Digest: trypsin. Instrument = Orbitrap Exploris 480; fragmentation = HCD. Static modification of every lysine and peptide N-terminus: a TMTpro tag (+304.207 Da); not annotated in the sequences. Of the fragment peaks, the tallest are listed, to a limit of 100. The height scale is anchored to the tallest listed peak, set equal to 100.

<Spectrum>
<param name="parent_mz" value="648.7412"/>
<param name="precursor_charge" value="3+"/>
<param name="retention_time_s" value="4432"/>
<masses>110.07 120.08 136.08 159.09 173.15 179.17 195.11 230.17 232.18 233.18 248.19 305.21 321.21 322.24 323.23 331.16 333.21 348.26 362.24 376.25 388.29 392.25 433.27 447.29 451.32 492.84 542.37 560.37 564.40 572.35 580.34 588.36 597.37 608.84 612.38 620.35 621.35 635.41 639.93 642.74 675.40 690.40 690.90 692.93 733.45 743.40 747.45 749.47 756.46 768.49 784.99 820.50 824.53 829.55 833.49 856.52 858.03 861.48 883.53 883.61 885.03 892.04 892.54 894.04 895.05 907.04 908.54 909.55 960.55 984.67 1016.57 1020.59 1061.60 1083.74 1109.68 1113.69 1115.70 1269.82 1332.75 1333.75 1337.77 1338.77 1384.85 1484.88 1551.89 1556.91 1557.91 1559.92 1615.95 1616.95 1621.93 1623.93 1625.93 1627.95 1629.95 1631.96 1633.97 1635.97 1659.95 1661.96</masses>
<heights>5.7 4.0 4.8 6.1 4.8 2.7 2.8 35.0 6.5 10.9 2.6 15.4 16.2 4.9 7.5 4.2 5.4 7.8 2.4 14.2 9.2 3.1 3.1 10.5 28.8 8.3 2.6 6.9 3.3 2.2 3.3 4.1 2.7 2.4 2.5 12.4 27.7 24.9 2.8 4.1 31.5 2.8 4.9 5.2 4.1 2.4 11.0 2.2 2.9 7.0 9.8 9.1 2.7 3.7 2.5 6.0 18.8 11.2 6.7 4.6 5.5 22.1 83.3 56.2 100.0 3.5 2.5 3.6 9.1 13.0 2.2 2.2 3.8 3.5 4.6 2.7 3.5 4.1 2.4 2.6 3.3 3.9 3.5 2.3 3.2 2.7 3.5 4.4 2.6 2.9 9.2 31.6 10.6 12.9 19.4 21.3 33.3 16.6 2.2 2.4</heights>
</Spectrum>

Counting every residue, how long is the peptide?
The peptide is 9 residues long.

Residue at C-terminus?
It is lysine (K).

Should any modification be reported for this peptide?
No, none.

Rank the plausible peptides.
1. AALDWVTKK [firm, 99%]

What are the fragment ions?
W immonium at 159.09, cleaved tag at 305.21, a1 at 348.26, b1 at 376.25, b2 at 447.29, y1 at 451.32, y3(2+) at 492.84, y4(2+) at 542.37, b3 at 560.37, y5(2+) at 635.41, precursor-18(3+) at 642.74, b4 at 675.40, y6(2+) at 692.93, b8(2+) at 747.45, y7(2+) at 749.47, y8(2+) at 784.99, a5 at 833.49, b5 at 861.48, y2 at 883.61, b6 at 960.55, y3 at 984.67, b7 at 1061.60, y4 at 1083.74, y5 at 1269.82, y6 at 1384.85